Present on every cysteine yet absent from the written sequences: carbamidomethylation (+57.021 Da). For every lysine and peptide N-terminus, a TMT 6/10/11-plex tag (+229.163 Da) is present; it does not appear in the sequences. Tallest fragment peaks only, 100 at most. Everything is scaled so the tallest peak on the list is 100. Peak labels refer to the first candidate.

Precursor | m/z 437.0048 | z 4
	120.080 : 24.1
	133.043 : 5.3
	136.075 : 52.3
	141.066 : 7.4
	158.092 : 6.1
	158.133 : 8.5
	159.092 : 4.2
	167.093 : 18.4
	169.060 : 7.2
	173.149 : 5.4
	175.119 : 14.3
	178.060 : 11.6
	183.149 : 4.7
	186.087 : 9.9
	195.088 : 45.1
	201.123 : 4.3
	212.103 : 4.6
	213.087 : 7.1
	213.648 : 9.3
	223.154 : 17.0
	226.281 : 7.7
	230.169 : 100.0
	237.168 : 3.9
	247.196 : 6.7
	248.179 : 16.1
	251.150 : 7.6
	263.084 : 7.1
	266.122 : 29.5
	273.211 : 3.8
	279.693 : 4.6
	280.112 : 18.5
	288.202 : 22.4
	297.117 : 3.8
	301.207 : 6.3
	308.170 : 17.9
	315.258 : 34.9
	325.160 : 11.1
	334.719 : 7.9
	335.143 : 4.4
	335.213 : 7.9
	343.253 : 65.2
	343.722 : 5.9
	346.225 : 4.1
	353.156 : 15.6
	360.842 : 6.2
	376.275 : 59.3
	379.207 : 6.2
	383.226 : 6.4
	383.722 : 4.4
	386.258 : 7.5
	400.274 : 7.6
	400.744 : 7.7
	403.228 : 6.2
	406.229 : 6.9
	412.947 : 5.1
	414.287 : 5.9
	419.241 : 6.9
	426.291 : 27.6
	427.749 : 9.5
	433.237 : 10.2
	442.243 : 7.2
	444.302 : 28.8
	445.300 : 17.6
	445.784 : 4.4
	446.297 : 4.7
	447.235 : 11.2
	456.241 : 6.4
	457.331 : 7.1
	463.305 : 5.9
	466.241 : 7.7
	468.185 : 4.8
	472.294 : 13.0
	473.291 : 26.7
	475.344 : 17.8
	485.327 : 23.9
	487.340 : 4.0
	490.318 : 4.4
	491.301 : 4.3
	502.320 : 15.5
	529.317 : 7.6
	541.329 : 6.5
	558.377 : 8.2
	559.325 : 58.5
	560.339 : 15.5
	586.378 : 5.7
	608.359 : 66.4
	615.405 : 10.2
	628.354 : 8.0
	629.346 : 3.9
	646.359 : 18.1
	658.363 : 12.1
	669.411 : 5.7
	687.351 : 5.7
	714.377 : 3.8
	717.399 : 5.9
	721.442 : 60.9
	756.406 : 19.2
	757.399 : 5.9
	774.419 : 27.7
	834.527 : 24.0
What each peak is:
| m/z | ion |
|---|---|
| 376.275 | y1 +K |
| 445.300 | y2 +S[Dehydrated] |
| 223.154 | y2++ |
| 608.359 | y3 +Y |
| 721.442 | y4 +L |
| 834.527 | y5 +I |
| 343.253 | b1 +I |
| 444.302 | b2 +T |
| 559.325 | b3 +D |
| 646.359 | b4 +S |
| 717.399 | b5 +A |
| 774.419 | b6 +G |
| 456.241 | b7++ +H |
| 426.291 | b2-H2O |
| 628.354 | b4-H2O |
| 756.406 | b6-H2O |
| 447.235 | b7-H2O++ |
| 315.258 | a1 |
| 167.093 | GH-CO internal |
| 195.088 | GH internal |
| 251.150 | HI internal |
| 266.122 | AGH internal |
| 308.170 | GHI internal |
| 353.156 | SAGH internal |
| 379.207 | AGHI internal |
| 136.075 | Imm-Y |
| 230.169 | cleaved tag |
Potential peptides:
* ITDSAGHILYS[Dehydrated]K | very likely
Error: -1.4 ppm | Share of listed intensity explained: 58% | From protein: Transmembrane emp24 domain-containing protein 10 (TMED10, P49755) | Precursor neutral mass: 1743.990 Da

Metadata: Biological source: Homo sapiens. Recorded for this sample: strain: SaOS-2; material: osteosarcoma cells; tmt mix: MST4 overexpression and empty vector control, three replicates each. The digestion used trypsin. Fragmentation was carried out by HCD, with Orbitrap Fusion as the instrument.